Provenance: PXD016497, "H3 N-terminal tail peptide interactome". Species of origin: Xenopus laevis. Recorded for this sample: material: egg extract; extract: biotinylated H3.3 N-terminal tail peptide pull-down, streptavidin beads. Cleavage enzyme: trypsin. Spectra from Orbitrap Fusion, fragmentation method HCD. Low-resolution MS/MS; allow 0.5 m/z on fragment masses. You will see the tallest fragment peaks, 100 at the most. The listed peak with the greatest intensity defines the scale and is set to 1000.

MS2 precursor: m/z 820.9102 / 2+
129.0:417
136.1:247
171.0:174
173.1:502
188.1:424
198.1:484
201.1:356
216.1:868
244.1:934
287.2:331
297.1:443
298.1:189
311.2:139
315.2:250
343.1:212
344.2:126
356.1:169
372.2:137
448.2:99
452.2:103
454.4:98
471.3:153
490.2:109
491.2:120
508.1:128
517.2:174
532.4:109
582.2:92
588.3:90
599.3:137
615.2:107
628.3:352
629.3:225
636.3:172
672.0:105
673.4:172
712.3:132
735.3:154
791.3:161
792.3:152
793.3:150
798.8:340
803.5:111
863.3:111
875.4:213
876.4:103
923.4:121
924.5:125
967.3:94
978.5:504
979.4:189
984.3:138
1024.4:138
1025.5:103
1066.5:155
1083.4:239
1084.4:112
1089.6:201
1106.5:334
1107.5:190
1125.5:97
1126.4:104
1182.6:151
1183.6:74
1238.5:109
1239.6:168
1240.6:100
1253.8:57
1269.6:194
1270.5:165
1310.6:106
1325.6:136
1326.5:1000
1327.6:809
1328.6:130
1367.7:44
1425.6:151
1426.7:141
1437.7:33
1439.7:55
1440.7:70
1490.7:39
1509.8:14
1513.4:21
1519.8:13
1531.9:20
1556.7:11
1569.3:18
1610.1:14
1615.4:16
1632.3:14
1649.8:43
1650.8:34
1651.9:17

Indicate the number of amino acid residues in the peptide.
14 amino acid residues.

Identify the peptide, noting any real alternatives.
NTVGYQCYLQQVPK (0.99)

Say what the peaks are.
y11+ 1326.5
y2+ 244.1
b2+ 216.1
y11+ M+1 1327.6
y8+ 978.5
b2-H2O+ 198.1
b3-H2O+ 297.1
a2+ 188.1
y1-H2O+ 129.0
y9+ 1106.5
a3+ 287.2
b3+ 315.2
imm. Y 136.1
y7+ 875.4
y3+ 343.1
y10+ 1269.6
y9+ M+1 1107.5
y8+ M+1 979.4
b5-H2O+ 517.2
y10+ M+1 1270.5
y4+ 471.3
y12+ 1425.6
y12+ M+1 1426.7
b9-H2O+ 1024.4
b4+ 372.2
y5+ 599.3
y6+ 712.3
y7+ M+1 876.4
b9-H2O+ M+1 1025.5
y13-NH3+ 1509.8

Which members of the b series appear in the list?
b2, b3 and b4.

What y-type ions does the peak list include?
y2, y3, y4, y5, y6, y7, y8, y9, y10, y11 and y12.

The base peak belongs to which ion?
Assignment for m/z 1326.5: y11+, i.e. the last 11 residues (GYQCYLQQVPK), charge 1+.